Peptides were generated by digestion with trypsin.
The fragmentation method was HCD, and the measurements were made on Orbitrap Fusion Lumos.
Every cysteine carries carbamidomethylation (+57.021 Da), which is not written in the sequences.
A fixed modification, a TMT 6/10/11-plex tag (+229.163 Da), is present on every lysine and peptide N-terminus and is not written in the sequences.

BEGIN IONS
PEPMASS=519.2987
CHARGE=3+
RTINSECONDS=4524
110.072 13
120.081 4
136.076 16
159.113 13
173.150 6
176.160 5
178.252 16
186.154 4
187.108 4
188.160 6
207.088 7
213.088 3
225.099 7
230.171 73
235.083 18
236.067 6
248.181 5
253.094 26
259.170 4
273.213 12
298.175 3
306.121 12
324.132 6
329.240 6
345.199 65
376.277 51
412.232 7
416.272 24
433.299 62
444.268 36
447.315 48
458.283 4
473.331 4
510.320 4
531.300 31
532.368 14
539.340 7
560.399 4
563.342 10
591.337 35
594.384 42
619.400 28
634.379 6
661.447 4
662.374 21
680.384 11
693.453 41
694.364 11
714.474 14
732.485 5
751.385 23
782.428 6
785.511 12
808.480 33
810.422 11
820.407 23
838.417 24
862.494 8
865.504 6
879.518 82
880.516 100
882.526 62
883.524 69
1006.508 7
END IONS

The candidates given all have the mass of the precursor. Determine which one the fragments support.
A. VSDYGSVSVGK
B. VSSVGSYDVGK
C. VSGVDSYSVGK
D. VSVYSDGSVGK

Answer: A

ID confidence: near certain, 99%
Identified fragments:
  376.277 y1
  433.299 y2
  532.368 y3
  619.400 y4
  329.240 b1
  416.272 b2
  531.300 b3
  694.364 b4
  751.385 b5
  838.417 b6
  820.407 b6-H2O
  1006.508 b8-H2O
  810.422 a6
  136.076 imm. Y
  230.171 tag ion